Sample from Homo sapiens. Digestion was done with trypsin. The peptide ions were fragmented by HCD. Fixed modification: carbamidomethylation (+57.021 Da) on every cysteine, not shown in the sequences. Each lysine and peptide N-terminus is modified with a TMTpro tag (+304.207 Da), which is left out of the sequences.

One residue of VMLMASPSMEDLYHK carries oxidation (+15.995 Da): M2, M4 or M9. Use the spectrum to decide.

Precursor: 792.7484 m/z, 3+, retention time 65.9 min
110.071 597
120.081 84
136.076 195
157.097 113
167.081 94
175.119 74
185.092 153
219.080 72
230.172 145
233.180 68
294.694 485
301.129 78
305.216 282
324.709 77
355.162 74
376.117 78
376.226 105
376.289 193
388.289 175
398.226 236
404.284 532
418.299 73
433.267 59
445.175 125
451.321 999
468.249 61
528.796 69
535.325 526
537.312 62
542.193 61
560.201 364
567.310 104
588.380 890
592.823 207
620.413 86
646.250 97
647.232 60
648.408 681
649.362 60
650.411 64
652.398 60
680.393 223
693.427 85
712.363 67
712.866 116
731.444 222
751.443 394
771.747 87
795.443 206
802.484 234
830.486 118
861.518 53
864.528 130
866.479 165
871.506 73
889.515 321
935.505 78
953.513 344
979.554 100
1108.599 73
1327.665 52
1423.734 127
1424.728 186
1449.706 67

Putting the modification on M4 matches b2 at 535.325 and b3 at 648.408; putting it on M2 does not. Looking at b4 at 795.443, b5 at 866.479 and b6 at 953.513, the match is with M4, not with M9. The location is M4: VMLM[Oxidation]ASPSMEDLYHK.

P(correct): 99%
Marked peaks: H immonium (110.071); Y immonium (136.076); int. SP-28 (157.097); int. SP-18 (167.081); int. SP (185.092); int. M[Oxidation]A (219.080); y2^2 (294.694); int. YH (301.129); tag ion (305.216); int. MED (376.117); y3^2 (376.226); a1 (376.289); b1 (404.284); int. PSME (445.175); y1 (451.321); b2 (535.325); int. PSMED (560.201); y2 (588.380); a3 (620.413); b3 (648.408); y9^2 (712.363); y9^2 13C (712.866); b4-64 (731.444); y3 (751.443); b4 (795.443); b5-64 (802.484); y4 (864.528); b5 (866.479); b6-64 (889.515); b6-18 (935.505); b6 (953.513); y5 (979.554); y6 (1108.599); y9 (1423.734); y9 13C (1424.728)